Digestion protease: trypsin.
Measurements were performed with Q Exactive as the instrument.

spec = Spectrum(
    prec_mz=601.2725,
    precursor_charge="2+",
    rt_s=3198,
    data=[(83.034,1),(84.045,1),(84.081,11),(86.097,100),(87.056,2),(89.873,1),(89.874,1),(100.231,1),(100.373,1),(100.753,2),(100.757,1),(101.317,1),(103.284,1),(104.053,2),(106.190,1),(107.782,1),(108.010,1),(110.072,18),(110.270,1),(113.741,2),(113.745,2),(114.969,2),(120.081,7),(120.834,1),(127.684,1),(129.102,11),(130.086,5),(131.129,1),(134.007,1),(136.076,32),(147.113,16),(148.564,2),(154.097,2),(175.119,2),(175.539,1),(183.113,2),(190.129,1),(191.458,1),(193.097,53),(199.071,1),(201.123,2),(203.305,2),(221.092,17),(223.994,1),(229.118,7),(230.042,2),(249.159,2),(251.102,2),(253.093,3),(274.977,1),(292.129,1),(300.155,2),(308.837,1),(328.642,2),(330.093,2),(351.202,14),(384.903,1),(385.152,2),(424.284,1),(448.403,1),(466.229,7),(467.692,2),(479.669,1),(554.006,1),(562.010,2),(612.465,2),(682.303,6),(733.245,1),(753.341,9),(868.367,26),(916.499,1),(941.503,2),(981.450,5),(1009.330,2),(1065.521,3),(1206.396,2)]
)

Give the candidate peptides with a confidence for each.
{"GYIDASEDGFK": 0.99}

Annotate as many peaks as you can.
84.045  Imm-E-H2O
84.081  Imm-K-NH3
86.097  Imm-L/I
120.081  Imm-F
129.102  y1-H2O
130.086  y1-NH3
136.076  Imm-Y
147.113  y1
193.097  a2
201.123  internal-ID-CO
221.092  b2
229.118  internal-ID
300.155  internal-IDA
351.202  y3
466.229  y4
682.303  y6
753.341  y7
868.367  y8
981.450  y9